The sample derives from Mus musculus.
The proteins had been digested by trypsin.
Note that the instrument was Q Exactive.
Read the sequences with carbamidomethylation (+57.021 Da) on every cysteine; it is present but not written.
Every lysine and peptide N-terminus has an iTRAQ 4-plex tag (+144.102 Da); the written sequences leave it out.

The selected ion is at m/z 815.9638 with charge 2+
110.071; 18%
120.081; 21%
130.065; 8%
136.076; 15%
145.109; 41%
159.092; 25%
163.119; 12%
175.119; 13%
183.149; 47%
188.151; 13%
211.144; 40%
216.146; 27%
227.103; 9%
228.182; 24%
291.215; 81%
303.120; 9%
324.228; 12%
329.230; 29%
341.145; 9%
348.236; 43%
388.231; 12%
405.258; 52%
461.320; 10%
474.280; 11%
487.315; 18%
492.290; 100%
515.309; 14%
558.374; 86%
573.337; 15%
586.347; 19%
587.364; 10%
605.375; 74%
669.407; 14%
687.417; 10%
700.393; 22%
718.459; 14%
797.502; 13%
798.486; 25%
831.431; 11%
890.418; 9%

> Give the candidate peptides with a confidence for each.
ALWANMLEPLGK (99%)

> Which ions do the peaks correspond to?
558.374 → y4
291.215 → y1
183.149 → int. PL-28
348.236 → y2
145.109 → tag ion
211.144 → int. PL
329.230 → b2
216.146 → b1
159.092 → imm W
700.393 → b5
586.347 → b4
487.315 → a3
669.407 → y5-18
515.309 → b3
188.151 → a1
831.431 → b6
461.320 → y3
687.417 → y5
227.103 → int. EP

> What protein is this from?
Phospholipase B1, membrane-associated (Plb1, Q3TTY0), residues 1018 to 1029.